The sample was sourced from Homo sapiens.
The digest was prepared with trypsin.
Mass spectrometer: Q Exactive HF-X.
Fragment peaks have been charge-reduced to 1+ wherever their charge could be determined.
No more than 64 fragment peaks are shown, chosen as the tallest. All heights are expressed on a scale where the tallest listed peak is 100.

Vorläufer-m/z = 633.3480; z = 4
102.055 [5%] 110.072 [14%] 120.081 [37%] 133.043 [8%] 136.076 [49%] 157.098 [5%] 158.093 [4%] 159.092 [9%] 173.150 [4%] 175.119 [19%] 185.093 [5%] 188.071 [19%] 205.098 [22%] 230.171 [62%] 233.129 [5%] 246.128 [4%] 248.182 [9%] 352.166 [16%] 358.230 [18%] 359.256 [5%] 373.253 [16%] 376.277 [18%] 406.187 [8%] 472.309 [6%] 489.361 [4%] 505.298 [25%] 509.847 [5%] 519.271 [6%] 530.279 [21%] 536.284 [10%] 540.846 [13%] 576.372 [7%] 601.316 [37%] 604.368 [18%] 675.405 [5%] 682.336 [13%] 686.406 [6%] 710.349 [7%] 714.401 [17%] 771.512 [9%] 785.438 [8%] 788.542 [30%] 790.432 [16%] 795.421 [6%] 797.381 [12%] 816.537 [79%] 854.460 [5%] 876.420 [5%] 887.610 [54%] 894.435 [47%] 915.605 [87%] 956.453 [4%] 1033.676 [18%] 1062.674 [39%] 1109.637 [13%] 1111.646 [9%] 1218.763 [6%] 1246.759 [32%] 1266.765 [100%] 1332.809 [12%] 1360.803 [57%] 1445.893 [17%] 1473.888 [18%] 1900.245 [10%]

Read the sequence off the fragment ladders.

Precursor record: m/z 633.3480 | charge 4+ | neutral mass 2529.363 Da.

From the C-terminus, the y series, with water plus one proton (19.018) as its origin:
y1 175.119: +156.101 = R
y ion 536.284: +361.165 = an open gap
y ion 710.349: +174.065 = tentatively S + S
y ion 797.381: +87.032 = S
y ion 894.435: +97.054 = P
Beyond the last y ion, up to the whole peptide (MH+): 1635.94 = an open gap

The b ions, taken from the N-terminus, build up from a proton (1.007):
b1 358.230: +357.223 = Q with the terminal +229.16
b2 505.298: +147.068 = F
b3 604.368: +99.070 = V
b4 675.405: +71.037 = A
b5 790.432: +115.027 = D
b7 1246.759: +456.327 = possibly K(+229.16) + V (order not shown)
b8 1360.803: +114.044 = N
b9 1473.888: +113.085 = L/I

Between the cleavages of b 1473.888 and y 894.435, by the precursor mass: 163.05 = Y

That gives [TMT6plex]-QFVAD{456.327}NLYPS{174.065}{361.165}R; these steps do not settle the rest. Read L as L or I.

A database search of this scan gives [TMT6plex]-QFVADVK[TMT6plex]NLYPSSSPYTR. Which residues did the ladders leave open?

456.327 = VK[TMT6plex] (calculated 456.326)
174.065 = SS (calculated 174.064)
361.165 = PYT (calculated 361.164)
Calculated mass 2529.363 Da; observed 2529.363 Da.

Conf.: 99%
Peak identities:
120.081	imm. F
136.076	imm. Y
158.093	y1-NH3
175.119	y1
230.171	tag ion
358.230	b1
505.298	b2
536.284	y4
576.372	a3
604.368	b3
675.405	b4
686.406	int DVK[TMT6plex]N
710.349	y6
790.432	b5
797.381	y7
876.420	y8-H2O
894.435	y8
1218.763	a7
1246.759	b7
1332.809	a8
1360.803	b8
1445.893	a9
1473.888	b9